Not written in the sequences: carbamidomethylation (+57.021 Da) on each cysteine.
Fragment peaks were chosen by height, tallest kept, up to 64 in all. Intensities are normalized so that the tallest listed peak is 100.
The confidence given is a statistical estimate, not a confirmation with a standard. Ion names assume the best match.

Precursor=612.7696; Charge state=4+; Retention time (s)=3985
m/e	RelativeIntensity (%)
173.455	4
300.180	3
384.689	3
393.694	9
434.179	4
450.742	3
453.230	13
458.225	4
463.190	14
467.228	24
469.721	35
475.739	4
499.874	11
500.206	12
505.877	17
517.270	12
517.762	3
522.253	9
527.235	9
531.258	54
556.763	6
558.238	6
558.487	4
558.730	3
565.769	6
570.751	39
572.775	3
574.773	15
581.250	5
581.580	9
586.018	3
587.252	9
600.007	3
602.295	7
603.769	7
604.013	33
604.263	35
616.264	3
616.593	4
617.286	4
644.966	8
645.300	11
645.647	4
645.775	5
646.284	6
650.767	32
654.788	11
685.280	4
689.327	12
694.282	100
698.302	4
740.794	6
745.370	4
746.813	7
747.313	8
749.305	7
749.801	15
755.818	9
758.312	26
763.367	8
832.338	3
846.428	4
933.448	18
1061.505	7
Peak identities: b7-H2O^2 384.689, b7^2 393.694, y11^3 434.179, b8-H2O^2 458.225, y12^3 463.190, b8^2 467.228, y8^2 469.721, y13^3 505.877, b9-H2O^2 522.253, y9^2 527.235, b9^2 531.258, b10-H2O^2 565.769, y10^2 570.751, b10^2 574.773, y15^3 587.252, b5 602.295, y16^3 616.264, y16^3+i 616.593, y5 617.286, y11^2 650.767, b11^2 654.788, y12-H2O^2 685.280, b6 689.327, y12^2 694.282, b12^2 698.302, b13-H2O^2 746.813, b13-H2O^2+i 747.313, y13-H2O^2 749.305, y13-NH3^2 749.801, b13^2 755.818, y13^2 758.312, b8 933.448, b9 1061.505
Call: LSHTYSPFQSCSDPSHPDTER
Reliability: 99%
Modified residues: only the fixed ones | Chemical formula: C103H150N30O38S | Precursor error: +1.8 ppm | Cleavages seen: 10 of 20 | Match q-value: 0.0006 | Source protein: Chitobiosyldiphosphodolichol beta-mannosyltransferase (Alg1, Q921Q3) | Residues: 237-257 | Organism: Mus musculus | Observed mass: 2447.049 Da | Order taken from the database: L1-Y5, P14-H16, P17-R21

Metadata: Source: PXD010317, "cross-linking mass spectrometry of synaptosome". Origin (species): Mus musculus. Sample details: run type: fraction series; strain: C57BL/6; material: cerebellum; extract: synaptosome fraction; treatment: DSSO cross-linking; fraction: SCX fraction 18. The proteins underwent trypsin digestion. MS instrument: LTQ Orbitrap Elite | fragmentation: CID.